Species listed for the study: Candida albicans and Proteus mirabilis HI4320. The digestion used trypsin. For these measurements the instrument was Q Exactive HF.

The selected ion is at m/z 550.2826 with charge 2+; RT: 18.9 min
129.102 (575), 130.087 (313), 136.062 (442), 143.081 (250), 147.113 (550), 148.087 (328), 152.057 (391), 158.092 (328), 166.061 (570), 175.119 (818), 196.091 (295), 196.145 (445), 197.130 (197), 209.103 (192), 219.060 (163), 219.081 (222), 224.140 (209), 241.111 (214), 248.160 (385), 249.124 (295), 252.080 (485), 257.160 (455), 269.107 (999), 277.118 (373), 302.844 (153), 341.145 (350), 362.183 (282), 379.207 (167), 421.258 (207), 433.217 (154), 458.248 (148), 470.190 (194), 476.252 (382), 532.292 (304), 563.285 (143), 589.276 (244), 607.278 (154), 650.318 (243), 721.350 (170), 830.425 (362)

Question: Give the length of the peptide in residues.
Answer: Residues: 10.

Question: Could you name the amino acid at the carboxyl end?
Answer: Lysine (K).

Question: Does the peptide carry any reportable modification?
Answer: No modification to report.

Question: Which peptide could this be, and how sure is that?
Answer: QLHASSPMTK
Certainty: confident, 99%
Alternatives: none found

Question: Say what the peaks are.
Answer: 147.113 -> y1; 248.160 -> y2; 476.252 -> y4; 563.285 -> y5; 650.318 -> y6; 379.207 -> b3; 129.102 -> y1-H2O; 130.087 -> y1-NH3; 224.140 -> b2-H2O; 362.183 -> b3-NH3; 433.217 -> b4-NH3; 607.278 -> b6-NH3